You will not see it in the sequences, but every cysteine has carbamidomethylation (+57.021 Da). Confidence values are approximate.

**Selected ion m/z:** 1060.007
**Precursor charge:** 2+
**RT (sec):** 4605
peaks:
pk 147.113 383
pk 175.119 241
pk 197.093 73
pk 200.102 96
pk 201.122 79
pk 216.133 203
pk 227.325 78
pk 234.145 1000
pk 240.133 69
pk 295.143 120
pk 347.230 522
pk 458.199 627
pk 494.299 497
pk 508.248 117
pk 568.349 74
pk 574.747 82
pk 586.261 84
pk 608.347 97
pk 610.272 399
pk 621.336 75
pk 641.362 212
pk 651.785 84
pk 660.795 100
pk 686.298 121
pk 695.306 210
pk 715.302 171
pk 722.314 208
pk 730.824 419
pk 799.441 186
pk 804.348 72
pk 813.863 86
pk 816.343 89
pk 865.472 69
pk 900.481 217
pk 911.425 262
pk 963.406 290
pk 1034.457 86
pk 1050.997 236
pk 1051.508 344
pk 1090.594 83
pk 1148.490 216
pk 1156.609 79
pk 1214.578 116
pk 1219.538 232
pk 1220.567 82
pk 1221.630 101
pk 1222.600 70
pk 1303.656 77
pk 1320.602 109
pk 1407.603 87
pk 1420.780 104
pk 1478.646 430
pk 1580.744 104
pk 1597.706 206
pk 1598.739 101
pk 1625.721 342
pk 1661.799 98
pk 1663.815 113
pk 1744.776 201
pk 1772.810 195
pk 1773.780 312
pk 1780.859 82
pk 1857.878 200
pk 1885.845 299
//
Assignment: ARDDQETFANATSAFFLSK [very strong]
Mods: none
Share of listed intensity explained: 73%
Bonds covered: 15 of 18
From protein: Alpha-2-macroglobulin (MXAN_0585, Q1DES0)
Location: 534-552
Taxon: Myxococcus xanthus
Observed mass: 2117.999 Da
Order not fixed by the main ion series: A1-D4
Marked peaks: 147.113 = y1; 234.145 = y2; 347.230 = y3; 494.299 = y4; 641.362 = y5; 799.441 = y7; 900.481 = y8; 1156.609 = y11; 1303.656 = y12; 1661.799 = y15; 458.199 = b4; 586.261 = b5; 715.302 = b6; 816.343 = b7; 963.406 = b8; 1034.457 = b9; 1148.490 = b10; 574.747 = b10 2+; 1219.538 = b11; 610.272 = b11 2+; 1320.602 = b12; 660.795 = b12 2+; 1407.603 = b13; 1478.646 = b14; 1625.721 = b15; 1772.810 = b16; 1885.845 = b17; 216.133 = y2-H2O; 651.785 = b12-H2O 2+; 695.306 = b13-H2O 2+; 730.824 = b14-H2O 2+; 804.348 = b15-H2O 2+; 1857.878 = a17; 1050.997 = parent-H2O 2+; 1051.508 = parent-NH3 2+; 201.122 = internal LS; 295.143 = internal FF

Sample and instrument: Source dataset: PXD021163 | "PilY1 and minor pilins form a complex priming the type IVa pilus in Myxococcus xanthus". Sampled organism(s): Myxococcus xanthus DK 1622. Cells lysed in 2% SLS at 95 °C, reduced (TCEP), alkylated (iodoacetamide), acetone precipitated, trypsin digested, C18 desalted; nanoLC C18 120 min gradient on Q Exactive Plus, data-dependent MS/MS, label-free quantification (iBAQ). Sample conditions: strain: DK1622 derivative. The peptides come from proteins digested with trypsin.